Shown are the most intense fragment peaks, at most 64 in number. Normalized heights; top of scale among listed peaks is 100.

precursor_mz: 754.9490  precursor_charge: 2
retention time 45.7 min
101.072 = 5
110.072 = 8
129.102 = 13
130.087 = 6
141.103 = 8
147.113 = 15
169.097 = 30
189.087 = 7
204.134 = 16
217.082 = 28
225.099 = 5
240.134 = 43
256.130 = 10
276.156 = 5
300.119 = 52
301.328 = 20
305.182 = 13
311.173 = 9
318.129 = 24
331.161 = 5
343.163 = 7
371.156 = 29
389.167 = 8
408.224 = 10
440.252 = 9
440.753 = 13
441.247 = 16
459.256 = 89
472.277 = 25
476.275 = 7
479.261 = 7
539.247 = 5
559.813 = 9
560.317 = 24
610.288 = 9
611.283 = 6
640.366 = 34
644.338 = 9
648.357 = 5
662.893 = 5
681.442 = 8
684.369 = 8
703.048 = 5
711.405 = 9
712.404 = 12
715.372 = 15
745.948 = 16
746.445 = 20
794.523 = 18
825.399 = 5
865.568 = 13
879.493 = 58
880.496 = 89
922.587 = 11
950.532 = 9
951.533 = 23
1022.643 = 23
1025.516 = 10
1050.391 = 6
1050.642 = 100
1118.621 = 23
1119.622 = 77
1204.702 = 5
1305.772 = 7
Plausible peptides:
  IAGRAVLIAGQPGTGK - firm, 99%
Mods: none
Elemental formula: C66H117N21O19
Calculated monoisotopic mass: 1507.8835 Da
Precursor mass error: -0.0 ppm
Intensity explained: 35%
Bonds covered: 9 of 15
Protein match: RuvB-like 2 (Ruvbl2, Q9WTM5)
Protein's organism: Mus musculus
Neutral mass: 1507.883 Da
What each peak is: 101.07: imm. Q; 129.10: y1-H2O; 130.09: y1-NH3; 147.11: y1; 204.13: y2; 256.13: int(PGT); 305.18: y3; 441.25: y5-H2O; 459.26: y5; 644.34: y7; 662.89: y14^2+; 681.44: b7; 715.37: y8; 745.95: p-H2O^2+; 746.45: p-NH3^2+; 794.52: b8; 865.57: b9; 922.59: b10; 1022.64: a11; 1050.64: b11; 1204.70: b13; 1305.77: b14
Further peaks fit a co-eluting peptide: SETAPAAPAAPAPVEK/2 at m/z 753.89, with 217.08: b2; 276.16: y2; 318.13: b3; 389.17: b4; 472.28: y4; 640.37: y6; 711.41: y7; 879.49: y9; 950.53: y10; 1118.62: y12

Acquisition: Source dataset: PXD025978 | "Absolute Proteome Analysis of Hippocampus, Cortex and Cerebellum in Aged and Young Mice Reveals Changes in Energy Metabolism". The sample analysed here came from Mus musculus. The sample: strain: C57BL/10J; extract: SDS lysate, MED FASP LysC and trypsin digest. Peptides were generated by digestion with trypsin. Acquired on Q Exactive HF with HCD.